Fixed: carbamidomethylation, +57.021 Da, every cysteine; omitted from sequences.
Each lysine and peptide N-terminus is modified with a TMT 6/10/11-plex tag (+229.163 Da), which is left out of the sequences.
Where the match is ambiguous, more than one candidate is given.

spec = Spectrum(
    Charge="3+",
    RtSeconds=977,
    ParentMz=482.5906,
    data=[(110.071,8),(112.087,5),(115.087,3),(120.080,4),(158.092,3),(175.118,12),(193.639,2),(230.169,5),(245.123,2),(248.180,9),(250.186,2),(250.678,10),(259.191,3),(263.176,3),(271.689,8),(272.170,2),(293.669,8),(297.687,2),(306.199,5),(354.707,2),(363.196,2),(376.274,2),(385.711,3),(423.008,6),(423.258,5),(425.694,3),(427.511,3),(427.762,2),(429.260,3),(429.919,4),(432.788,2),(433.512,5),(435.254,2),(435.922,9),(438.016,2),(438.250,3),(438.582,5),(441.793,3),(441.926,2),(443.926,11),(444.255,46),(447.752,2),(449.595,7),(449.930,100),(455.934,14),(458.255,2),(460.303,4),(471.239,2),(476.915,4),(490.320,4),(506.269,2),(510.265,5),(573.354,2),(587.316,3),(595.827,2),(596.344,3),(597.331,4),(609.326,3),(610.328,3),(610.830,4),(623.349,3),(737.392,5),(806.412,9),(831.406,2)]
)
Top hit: RRS(ph)NIFTSR (0.50); alternatively RRS(ph)NLFTSR (0.50)
Mass alone cannot separate the I and L versions.
Neutral mass: 1444.750 Da
Marked peaks, taking the likeliest candidate: 112.087 R-NH3 immonium; 120.080 F immonium; 158.092 y1-NH3; 175.118 y1; 193.639 b1^2+; 230.169 whole tag; 245.123 y2-NH3; 263.176 b2-NH3^2+; 271.689 b2^2+; 306.199 b3-H3PO4^2+; 363.196 y3; 449.930 prec-H3PO4^3+; 476.915 prec-NH3^3+; 510.265 y4; 623.349 y5; 737.392 y6; 806.412 y7-H3PO4

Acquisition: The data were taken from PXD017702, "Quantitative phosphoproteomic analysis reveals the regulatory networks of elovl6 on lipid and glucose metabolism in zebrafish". The sample derives from Danio rerio. Sample details: material: liver; extract: IMAC phosphopeptide enrichment; tmt mix: wild type and elovl6 knockout livers. The enzyme used for digestion was trypsin. The spectra come from Q Exactive Plus, and fragmentation was by HCD.